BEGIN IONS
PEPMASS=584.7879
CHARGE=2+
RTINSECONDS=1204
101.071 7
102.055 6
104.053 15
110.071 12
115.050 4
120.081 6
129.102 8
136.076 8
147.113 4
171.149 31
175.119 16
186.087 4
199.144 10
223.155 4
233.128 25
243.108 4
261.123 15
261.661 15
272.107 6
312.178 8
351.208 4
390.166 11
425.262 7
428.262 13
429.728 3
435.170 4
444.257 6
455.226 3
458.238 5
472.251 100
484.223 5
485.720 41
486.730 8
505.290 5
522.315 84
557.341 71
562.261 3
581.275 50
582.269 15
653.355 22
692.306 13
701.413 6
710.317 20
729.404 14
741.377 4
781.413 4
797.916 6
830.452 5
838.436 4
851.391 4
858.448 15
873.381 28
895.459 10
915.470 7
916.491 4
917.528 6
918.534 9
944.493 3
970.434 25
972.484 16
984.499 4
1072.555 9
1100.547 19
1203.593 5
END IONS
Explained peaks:
ion	m/z
y4	581.275
y7^2+	485.720
a2	171.149
y6	873.381
y7	970.434
y5	710.317
y5-18	692.306
internal PYE	390.166
b2	199.144
y1-18	129.102
immonium Y	136.076
immonium E	102.055
y3	484.223
y1	147.113
internal PC(+71.04)Y	435.170
Possible sequences:
* VVPYEPC(+71.04)YK, probability 75%
Measured neutral mass: 1167.561 Da

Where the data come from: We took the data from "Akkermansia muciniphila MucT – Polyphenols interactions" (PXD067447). The sample was taken from Akkermansia muciniphila ATCC BAA-835. Sample details: strain: MucT (ATCC BAA-835); material: cells; medium: basal medium; treatment: vehicle control; time: 21 h. Enzyme: trypsin. Fragmentation by HCD; spectra measured on Orbitrap Exploris 480.